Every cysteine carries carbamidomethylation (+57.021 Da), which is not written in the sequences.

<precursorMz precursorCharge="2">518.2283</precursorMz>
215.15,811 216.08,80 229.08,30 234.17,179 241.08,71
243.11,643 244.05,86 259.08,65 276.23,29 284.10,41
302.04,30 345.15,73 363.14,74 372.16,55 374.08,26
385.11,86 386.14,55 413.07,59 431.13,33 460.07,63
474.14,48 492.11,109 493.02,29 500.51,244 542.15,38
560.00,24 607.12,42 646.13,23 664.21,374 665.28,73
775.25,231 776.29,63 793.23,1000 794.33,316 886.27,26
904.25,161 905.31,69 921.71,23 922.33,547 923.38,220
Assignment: IEEGDEESK
Certainty: 99%
PTMs: none
Monoisotopic mass: 1034.4404 Da
Explained intensity: 80%
Backbone bonds with an ion: 7 of 8
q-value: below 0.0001
Protein: RNA polymerase sigma factor SigA (sigA, P06224)
Residues: 127-135
Taxon: Bacillus subtilis
Residues the ladder does not order: S8-K9
Assignments: 234.17: y2+, 363.14: y3+, 492.11: y4+, 607.12: y5+, 664.21: y6+, 793.23: y7+, 922.33: y8+, 243.11: b2+, 372.16: b3+, 345.15: y3-H2O+, 474.14: y4-H2O+, 646.13: y6-H2O+, 775.25: y7-H2O+, 904.25: y8-H2O+, 215.15: a2+, 493.02: y4+ 13C, 665.28: y6+ 13C, 794.33: y7+ 13C, 923.38: y8+ 13C

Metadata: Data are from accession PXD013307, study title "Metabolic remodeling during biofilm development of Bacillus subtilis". The sample comes from Bacillus subtilis subsp. subtilis NCIB 3610 = ATCC 6051 = DSM 10. Recorded for this sample: strain: NCIB 3610; material: pellicle biofilm cells; time: 28 h. For digestion, trypsin was used. The fragmentation method was HCD. Fragment tolerance: 0.5 m/z.